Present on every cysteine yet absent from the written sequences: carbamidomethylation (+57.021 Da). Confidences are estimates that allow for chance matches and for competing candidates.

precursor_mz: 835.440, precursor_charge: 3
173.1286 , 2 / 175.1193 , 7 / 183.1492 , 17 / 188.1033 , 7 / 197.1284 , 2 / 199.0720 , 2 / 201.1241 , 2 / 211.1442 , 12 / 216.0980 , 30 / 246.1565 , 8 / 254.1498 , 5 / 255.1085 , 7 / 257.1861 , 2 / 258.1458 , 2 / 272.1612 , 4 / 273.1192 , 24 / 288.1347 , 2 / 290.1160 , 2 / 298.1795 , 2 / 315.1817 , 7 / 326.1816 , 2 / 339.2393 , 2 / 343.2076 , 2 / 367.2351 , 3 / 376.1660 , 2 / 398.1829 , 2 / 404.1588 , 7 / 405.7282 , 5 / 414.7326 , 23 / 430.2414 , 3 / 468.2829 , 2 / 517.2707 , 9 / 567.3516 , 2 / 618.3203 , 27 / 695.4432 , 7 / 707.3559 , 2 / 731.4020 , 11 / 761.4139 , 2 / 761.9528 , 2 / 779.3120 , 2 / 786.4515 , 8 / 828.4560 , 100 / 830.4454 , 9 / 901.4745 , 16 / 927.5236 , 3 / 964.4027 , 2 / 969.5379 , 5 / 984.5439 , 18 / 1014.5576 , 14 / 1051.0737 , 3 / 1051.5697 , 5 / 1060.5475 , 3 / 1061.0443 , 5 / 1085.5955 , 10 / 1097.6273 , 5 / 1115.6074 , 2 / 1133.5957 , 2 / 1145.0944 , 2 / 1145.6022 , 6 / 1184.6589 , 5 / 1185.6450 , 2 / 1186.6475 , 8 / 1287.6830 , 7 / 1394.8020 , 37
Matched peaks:
internal LS-CO	173.1286
y(1)+	175.1193
internal PL-CO	183.1492
a(2)+	188.1033
internal VP	197.1284
b(2)-NH3+	199.0720
internal LS	201.1241
internal PL	211.1442
b(2)+	216.0980
y(2)+	246.1565
internal GVP	254.1498
b(3)-H2O+	255.1085
internal SLG	258.1458
b(3)+	273.1192
internal TW	288.1347
internal TGM	290.1160
internal WK	315.1817
y(3)-NH3+	326.1816
internal KPL	339.2393
y(3)+	343.2076
internal LGVP	367.2351
a(4)+	376.1660
b(4)+	404.1588
y(8)-H2O++	405.7282
y(8)++	414.7326
y(4)+	430.2414
internal PLSLG	468.2829
y(5)+	517.2707
internal PLSLGV	567.3516
y(6)+	618.3203
y(7)+	731.4020
y(15)++	761.9528
y(8)+	828.4560
y(9)+	927.5236
b(9)-H2O+	964.4027
y(19)++	969.5379
y(10)+	984.5439
y(20)++	1051.0737
y(20)++ M+1	1051.5697
y(11)+	1097.6273
y(22)++	1145.0944
y(22)++ M+1	1145.6022
y(12)+	1184.6589
y(14)+	1394.8020
Peptide call: NTGMYGATWKPLSLGVPLTSSPAR
ID confidence: very strong
Formula: C112H178N30O33S; Theoretical neutral mass: 2503.2893 Da; Bond coverage: 18 of 23; Taxon: Myxococcus xanthus

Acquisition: Sample: Myxococcus xanthus DK 1622. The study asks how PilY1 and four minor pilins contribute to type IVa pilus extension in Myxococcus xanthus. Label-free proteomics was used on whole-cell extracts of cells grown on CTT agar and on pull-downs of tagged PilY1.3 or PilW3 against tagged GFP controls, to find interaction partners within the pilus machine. Sample conditions: strain: DK1622 derivative. Peptides were produced with trypsin as the protease. Instrument | Q Exactive.